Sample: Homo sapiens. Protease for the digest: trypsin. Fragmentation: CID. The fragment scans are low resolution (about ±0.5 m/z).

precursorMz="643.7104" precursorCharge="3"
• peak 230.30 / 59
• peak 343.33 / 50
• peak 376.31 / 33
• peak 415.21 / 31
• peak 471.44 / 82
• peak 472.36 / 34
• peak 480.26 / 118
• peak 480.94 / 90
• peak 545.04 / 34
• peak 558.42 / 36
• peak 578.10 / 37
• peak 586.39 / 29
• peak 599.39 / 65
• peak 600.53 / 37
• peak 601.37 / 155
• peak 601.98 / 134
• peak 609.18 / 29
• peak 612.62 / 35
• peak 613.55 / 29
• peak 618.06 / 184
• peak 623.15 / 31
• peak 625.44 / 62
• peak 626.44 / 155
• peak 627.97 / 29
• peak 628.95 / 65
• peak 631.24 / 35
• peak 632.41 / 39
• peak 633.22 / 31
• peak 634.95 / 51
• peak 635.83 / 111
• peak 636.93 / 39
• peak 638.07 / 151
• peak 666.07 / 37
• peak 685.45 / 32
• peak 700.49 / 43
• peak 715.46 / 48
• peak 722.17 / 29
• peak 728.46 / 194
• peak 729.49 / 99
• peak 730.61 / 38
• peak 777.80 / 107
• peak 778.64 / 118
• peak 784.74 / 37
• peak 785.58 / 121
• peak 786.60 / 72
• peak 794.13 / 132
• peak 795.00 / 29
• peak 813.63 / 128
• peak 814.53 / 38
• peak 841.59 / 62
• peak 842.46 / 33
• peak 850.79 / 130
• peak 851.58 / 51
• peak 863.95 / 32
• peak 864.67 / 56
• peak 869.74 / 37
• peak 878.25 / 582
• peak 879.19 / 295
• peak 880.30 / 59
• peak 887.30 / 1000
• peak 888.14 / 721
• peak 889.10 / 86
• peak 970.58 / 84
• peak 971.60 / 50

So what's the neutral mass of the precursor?
1928.109 Da; that is (m/z − 1.00728) times 3.

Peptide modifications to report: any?
Yes - a TMT 6/10/11-plex tag on the N-terminus and a TMT 6/10/11-plex tag on K9.

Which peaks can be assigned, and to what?
b1 at 343.33, b2 at 471.44, b2 M+1 at 472.36, y6 2+ at 480.26, y7 2+ at 545.04, y8 2+ at 601.37, parent-H2O 3+ at 638.07, y9 2+ at 666.07, y4-NH3 at 715.46, b4 at 728.46, b4 M+1 at 729.49, b9 2+ at 777.80, y11 2+ at 794.13, b10 2+ or a5 at 813.63, b5 at 841.59, b5 M+1 at 842.46, b11 2+ at 878.25, b6 at 970.58, b6 M+1 at 971.60

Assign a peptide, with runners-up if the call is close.
(tmt)-LQQEIENLK(tmt)AER (prob. 99%)